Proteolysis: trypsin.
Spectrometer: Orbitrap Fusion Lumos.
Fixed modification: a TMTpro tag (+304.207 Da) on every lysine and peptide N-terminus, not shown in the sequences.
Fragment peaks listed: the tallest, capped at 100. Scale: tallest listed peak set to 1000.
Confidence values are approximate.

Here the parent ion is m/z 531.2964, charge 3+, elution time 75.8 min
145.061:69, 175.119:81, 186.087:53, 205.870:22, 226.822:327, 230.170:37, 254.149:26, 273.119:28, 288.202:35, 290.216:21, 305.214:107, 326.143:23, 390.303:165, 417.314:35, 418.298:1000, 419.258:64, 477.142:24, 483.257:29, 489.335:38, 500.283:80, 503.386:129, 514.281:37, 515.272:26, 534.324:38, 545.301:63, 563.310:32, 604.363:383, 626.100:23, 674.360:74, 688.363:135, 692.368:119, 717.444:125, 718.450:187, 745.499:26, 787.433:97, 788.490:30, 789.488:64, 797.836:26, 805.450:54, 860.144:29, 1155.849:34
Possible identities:
1) NWSLVSTPLDR (prob. 99%)
Elemental formula: C65[13C]7H115N17[15N]2O21
Calculated monoisotopic mass: 1590.8690 Da
Mass error: -1.1 ppm
Share of listed intensity explained: 22%
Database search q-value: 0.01
Residues the ladder does not order: W2-S3, S6-T7, P8-D10
Interpreted peaks: 175.119 y1 | 500.283 y4 | 688.363 y6 | 787.433 y7 | 419.258 b1 | 692.368 b3 | 805.450 b4 | 273.119 y2-17 | 483.257 y4-17 | 674.360 b3-18 | 305.214 tag ion